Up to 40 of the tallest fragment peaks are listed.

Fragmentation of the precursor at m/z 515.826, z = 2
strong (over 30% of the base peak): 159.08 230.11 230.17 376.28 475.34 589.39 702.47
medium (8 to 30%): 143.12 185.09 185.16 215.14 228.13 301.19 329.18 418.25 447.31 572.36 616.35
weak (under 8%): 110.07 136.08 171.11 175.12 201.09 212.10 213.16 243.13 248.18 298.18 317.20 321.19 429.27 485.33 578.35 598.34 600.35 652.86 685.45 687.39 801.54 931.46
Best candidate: TGAVINVK(+229.16)
Probability: 0.99
Next best: none found
Modifications: a TMT 6/10/11-plex tag on K8; Molecular formula: C43[13C]4H84N11[15N]O13; Theoretical neutral mass: 1029.6385 Da; Explained intensity: 77%; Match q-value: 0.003; Order taken from the database: T1-G2
Fragment ions: 376.28 y1, 475.34 y2, 589.39 y3, 702.47 y4, 801.54 y5, 159.08 b2, 230.11 b3, 329.18 b4, 572.36 y3-NH3, 685.45 y4-NH3, 212.10 b3-H2O, 301.19 a4, 143.12 int(AV-CO), 171.11 int(AV), 185.16 int(VI-CO), 213.16 int(VI), 228.13 int(IN), 230.17 cleaved tag

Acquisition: For digestion, trypsin was used.